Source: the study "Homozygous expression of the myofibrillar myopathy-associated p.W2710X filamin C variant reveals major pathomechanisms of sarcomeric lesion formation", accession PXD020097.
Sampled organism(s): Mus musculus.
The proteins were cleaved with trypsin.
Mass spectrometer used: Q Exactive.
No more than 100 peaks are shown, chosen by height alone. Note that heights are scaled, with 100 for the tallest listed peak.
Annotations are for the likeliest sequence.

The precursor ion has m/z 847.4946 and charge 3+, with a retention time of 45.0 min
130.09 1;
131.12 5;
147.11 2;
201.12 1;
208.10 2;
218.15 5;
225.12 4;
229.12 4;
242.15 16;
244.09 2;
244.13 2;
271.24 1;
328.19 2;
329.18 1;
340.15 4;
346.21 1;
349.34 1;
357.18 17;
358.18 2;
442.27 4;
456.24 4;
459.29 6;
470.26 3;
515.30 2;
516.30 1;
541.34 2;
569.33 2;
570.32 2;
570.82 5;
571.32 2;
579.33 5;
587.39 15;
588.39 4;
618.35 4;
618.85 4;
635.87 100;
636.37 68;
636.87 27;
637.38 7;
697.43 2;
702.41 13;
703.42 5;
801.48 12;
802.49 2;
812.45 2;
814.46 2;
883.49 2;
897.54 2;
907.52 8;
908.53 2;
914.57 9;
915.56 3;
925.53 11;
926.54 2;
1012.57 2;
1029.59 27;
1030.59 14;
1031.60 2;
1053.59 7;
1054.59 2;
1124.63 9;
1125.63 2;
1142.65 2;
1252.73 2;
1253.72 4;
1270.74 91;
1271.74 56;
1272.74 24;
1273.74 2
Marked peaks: 1270.74 is b12; 635.87 is b12 2+; 1252.73 is b12-H2O; 1253.72 is b12-NH3; 636.37 is b12 2+ isotope; 636.87 is b12 2+ 2nd isotope; 637.38 is b12 2+ 3rd isotope; 1271.74 is b12 isotope; 1272.74 is b12 2nd isotope; 1273.74 is b12 3rd isotope
Best hit: IRPPALRPPGQSPPPALRAAPGAPR [low]